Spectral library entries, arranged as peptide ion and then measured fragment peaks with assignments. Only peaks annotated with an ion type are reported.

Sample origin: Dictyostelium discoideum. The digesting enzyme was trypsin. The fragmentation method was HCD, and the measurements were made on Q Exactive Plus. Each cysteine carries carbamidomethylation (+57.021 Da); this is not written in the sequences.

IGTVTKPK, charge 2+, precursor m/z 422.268
- 129.102, 100 = y1-H2O
- 130.086, 5 = y1-NH3
- 143.117, 8 = a2
- 147.113, 8 = y1
- 159.076, 4 = int. GT
- 171.113, 30 = b2
- 173.128, 26 = int. TV-CO
- 201.123, 15 = int. TV
- 212.139, 20 = int. TK-H2O
- 226.154, 22 = y2-H2O
- 230.150, 61 = int. TK
- 244.166, 68 = y2
- 254.150, 9 = b3-H2O
- 272.161, 8 = b3
- 328.211, 18 = y6-H2O^2+
- 337.218, 6 = y6^2+
- 356.721, 30 = y7-H2O^2+
- 359.194, 27 = int. GTVT
- 365.727, 19 = y7^2+
- 372.261, 8 = y3
- 413.263, 71 = p-H2O^2+
- 473.310, 41 = y4
- 572.374, 28 = y5
- 582.357, 4 = b6-H2O
- 673.422, 28 = y6
- 712.439, 25 = y7-H2O
- 730.448, 89 = y7
Assignment confidence: very strong

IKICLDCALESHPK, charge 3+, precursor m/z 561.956
- 129.103, 100 = y1-H2O
- 130.086, 16 = y1-NH3
- 133.042, 15 = imm(C(cam))
- 147.113, 22 = y1
- 226.154, 6 = y2-H2O
- 242.186, 16 = b2
- 244.166, 46 = y2
- 468.256, 24 = y4
- 556.286, 6 = p-NH3^3+
- 597.299, 39 = y5
- 710.380, 33 = y6
- 721.848, 18 = y12^2+
- 743.416, 12 = b6
- 974.485, 7 = b8
Assignment confidence: very strong

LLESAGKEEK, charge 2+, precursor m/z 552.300
- 129.102, 44 = y1-H2O
- 147.112, 9 = y1
- 186.123, 15 = int. GK
- 199.181, 100 = a2
- 227.175, 42 = b2
- 387.187, 8 = y3-H2O
- 439.217, 8 = y8^2+
- 590.314, 11 = y5
- 661.352, 15 = y6
- 748.386, 40 = y7
- 859.421, 11 = y8-H2O
- 877.422, 69 = y8
- 990.513, 11 = y9
Assignment confidence: very strong

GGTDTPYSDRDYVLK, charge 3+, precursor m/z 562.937
- 129.103, 17 = y1-H2O
- 130.087, 15 = y1-NH3
- 136.076, 11 = imm(Y)
- 141.066, 3 = int. GT-H2O
- 147.113, 18 = y1
- 159.077, 3 = int. GT
- 181.096, 2 = int. TP-H2O
- 188.102, 2 = a3
- 189.087, 4 = int. TD-CO
- 198.088, 4 = b3-H2O
- 199.072, 6 = int. TD-H2O
- 199.107, 2 = int. TP
- 216.098, 6 = b3
- 217.082, 7 = int. TD
- 242.186, 2 = y2-H2O
- 260.197, 9 = y2
- 313.114, 5 = b4-H2O
- 331.123, 2 = b4
- 414.162, 6 = b5-H2O
- 432.173, 3 = b5
- 522.329, 2 = y4
- 524.924, 5 = y13^3+
- 556.934, 100 = p-H2O^3+
- 579.794, 2 = y9^2+
- 580.295, 2 = y9^2+ isotope
- 628.320, 36 = y10^2+
- 678.844, 18 = y11^2+
- 727.354, 3 = y12-H2O^2+
- 734.307, 4 = int. PYSDRD
- 736.357, 15 = y12^2+
- 786.882, 4 = y13^2+
- 995.518, 3 = y8
- 1158.573, 2 = y9
Assignment confidence: very strong

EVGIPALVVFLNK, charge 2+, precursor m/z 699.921
- 129.102, 5 = y1-H2O
- 141.103, 2 = int. PA-CO
- 169.097, 14 = int. PA
- 201.124, 29 = a2
- 211.108, 33 = b2-H2O
- 229.118, 14 = b2
- 247.146, 2 = int. VF
- 261.156, 8 = y2
- 268.129, 20 = b3-H2O
- 282.181, 16 = int. IPA
- 286.140, 28 = b3
- 371.231, 26 = a4
- 374.240, 4 = y3
- 381.213, 9 = b4-H2O
- 399.224, 24 = b4
- 480.318, 4 = int. PALVV
- 500.816, 13 = y9^2+
- 521.310, 5 = y4
- 620.383, 5 = y5
- 627.390, 7 = int. PALVVF
- 719.449, 4 = y6
- 832.526, 2 = y7
- 1000.619, 100 = y9
- 1170.713, 3 = y11
Assignment confidence: very strong